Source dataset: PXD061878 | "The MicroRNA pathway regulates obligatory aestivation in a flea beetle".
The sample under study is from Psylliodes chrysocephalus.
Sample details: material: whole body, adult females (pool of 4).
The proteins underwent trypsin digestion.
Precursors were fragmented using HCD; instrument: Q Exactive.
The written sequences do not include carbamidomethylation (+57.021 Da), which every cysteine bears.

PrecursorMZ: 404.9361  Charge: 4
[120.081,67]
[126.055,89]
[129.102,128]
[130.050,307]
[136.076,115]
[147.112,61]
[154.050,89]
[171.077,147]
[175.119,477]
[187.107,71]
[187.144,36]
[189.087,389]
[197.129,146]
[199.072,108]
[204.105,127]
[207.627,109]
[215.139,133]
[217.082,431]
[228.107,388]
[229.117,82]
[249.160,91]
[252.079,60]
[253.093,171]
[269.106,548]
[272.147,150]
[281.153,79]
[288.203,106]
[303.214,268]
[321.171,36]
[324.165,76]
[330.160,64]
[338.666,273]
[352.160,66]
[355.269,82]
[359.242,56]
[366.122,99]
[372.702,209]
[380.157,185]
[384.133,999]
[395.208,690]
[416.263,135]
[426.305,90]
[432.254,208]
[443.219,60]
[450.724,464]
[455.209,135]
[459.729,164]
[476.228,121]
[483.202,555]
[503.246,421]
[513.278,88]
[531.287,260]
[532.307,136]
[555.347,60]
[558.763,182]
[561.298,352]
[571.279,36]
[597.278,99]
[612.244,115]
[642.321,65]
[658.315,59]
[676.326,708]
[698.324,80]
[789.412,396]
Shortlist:
- MHDVESELDEEKR (99%)
Mods: none
Molecular formula: C65H105N19O27S
Cleavages seen: 11 of 12
Protein: Paramyosin (PSYICH_LOCUS13448, A0A9P0GES1)
Position in protein: 748-760
Organism: Psylliodes chrysocephalus
Observed mass: 1615.715 Da
Order not shown by the fragments: M1-H2
Peak assignments:
175.119 → y_1
189.087 → internal-ES-CO
199.072 → internal-ES-H2O
207.627 → y_3-H2O²⁺
217.082 → internal-ES
229.117 → internal-VE
253.093 → internal-HD
269.106 → b_2
272.147 → y_4-H2O²⁺
281.153 → y_4²⁺
303.214 → y_2
338.666 → y_5²⁺
352.160 → internal-HDV
366.122 → b_3-H2O
384.133 → b_3
395.208 → y_6²⁺
432.254 → y_3
450.724 → y_7-H2O²⁺
455.209 → a_4
459.729 → y_7²⁺
483.202 → b_4
503.246 → y_8²⁺
558.763 → y_9-H2O²⁺
561.298 → y_4
612.244 → b_5
658.315 → y_5-H2O
676.326 → y_5
789.412 → y_6